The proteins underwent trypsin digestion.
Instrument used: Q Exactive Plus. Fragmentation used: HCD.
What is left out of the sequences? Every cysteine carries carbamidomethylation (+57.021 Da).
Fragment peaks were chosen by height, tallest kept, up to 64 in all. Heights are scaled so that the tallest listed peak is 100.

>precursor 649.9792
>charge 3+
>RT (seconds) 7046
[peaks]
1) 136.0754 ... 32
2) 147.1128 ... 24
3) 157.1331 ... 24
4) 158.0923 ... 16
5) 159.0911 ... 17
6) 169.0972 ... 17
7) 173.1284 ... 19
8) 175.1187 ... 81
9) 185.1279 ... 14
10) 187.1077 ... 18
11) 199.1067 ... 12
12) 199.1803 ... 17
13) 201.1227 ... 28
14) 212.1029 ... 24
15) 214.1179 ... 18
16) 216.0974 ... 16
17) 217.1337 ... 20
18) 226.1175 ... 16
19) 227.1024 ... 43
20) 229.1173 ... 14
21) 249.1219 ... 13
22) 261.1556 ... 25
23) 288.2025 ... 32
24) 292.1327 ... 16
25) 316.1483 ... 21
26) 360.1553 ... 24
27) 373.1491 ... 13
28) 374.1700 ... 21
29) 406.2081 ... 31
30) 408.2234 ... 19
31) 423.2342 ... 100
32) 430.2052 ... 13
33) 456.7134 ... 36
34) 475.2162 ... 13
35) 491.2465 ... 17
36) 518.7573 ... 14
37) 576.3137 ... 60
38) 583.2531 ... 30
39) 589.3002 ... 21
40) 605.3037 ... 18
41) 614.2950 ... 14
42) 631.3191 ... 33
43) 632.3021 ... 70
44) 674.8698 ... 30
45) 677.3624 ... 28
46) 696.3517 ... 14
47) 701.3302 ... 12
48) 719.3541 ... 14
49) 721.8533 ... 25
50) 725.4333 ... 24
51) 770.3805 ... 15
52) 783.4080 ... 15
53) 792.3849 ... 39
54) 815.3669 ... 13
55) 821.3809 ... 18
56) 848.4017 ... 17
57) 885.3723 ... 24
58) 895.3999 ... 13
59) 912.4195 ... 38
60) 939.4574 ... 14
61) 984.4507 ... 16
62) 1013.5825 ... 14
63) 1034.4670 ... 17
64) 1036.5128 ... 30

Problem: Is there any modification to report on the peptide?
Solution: None.

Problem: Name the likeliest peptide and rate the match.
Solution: PNFSHLTDPFDTPAFNK
Certainty: 99%
Runners-up: -

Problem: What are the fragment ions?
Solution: 576.3137 = y5, 792.3849 = y7, 912.4195 = b8, 456.7134 = b8²⁺, 1036.5128 = y9, 677.3624 = y6, 261.1556 = y2, 212.1029 = b2, 360.1553 = internal DPF, 147.1128 = y1, 408.2234 = y3, 292.1327 = b5²⁺, 518.7573 = y9²⁺, 939.4574 = y8, 696.3517 = b6, 430.2052 = internal PAFN, 895.3999 = b8-NH3

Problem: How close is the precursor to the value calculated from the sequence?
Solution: A theoretical m/z of 649.9794 puts the error at -0.3 ppm.

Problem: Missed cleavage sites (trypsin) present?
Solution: No missed cleavages.

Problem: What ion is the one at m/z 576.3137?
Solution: m/z 576.3137 = y5; the last 5 residues (PAFNK), charge 1+.

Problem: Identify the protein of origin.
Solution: Nardilysin (Nrdc, Q8BHG1), residues 422 to 438.